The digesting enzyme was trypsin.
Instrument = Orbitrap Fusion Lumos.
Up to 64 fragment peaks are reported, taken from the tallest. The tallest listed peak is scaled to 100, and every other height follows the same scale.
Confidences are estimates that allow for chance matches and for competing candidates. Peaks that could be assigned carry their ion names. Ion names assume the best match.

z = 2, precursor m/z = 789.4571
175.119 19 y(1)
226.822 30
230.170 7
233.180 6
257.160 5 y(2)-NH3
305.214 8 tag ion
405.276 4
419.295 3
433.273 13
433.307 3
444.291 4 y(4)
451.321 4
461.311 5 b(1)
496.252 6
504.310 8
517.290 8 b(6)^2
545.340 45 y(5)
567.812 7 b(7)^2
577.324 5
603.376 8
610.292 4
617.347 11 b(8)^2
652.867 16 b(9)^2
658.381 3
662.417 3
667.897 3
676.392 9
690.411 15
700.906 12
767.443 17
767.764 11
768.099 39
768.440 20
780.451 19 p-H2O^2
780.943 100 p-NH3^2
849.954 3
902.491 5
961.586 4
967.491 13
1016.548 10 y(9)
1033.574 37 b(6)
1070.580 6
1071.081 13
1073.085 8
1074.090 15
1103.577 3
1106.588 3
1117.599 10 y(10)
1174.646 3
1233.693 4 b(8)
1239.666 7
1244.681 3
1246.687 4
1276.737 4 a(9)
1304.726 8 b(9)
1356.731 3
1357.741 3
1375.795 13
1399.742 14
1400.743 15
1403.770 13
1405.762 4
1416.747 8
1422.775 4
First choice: (tmtpro)-RTGWLDTVAVR
P(correct): 0.99
Precursor error: -0.9 ppm
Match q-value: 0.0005
Stretches of unproven order: G3-D6
Further peaks fit a co-eluting peptide: (tmtpro)-QAVTM(ox)DK(tmtpro)PFLNAYSR, charge 3, m/z 789.10; its peaks: y(4) 496.252, b(2) 504.310, b(3) 603.376, y(5) 610.292, y(8) 967.491